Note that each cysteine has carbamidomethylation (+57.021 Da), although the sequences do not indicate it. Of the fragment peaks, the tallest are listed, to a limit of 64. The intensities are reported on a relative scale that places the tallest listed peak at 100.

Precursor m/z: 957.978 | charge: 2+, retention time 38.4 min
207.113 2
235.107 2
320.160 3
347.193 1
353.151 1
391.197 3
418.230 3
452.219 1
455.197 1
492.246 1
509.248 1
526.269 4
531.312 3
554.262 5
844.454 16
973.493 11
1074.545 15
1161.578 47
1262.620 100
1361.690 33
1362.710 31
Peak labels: 347.193 is y3 | 418.230 is y4 | 531.312 is y5 | 844.454 is y8 | 973.493 is y9 | 1074.545 is y10 | 1161.578 is y11 | 1262.620 is y12 | 1361.690 is y13 | 235.107 is b2 | 391.197 is b4 | 554.262 is b5 | 207.113 is a2 | 526.269 is a5 | 320.160 is int YVG
Candidates:
1) AYVGYVTSTEGQQLAAEK, probability 99%
PTMs: none | Chemical formula: C84H131N21O30 | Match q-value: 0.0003 | Protein: Phosphate-binding protein (pstS, A0AAI8ZK21)

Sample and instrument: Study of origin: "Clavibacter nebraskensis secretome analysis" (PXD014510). The biological material was derived from Clavibacter nebraskensis NCPPB 2581. Sample details: material: bacterial secretome; strain: DOAB232 (weakly aggressive); medium: tomato xylem sap (non-host). The sample was digested using trypsin. Tandem mass spectra were obtained on Q Exactive.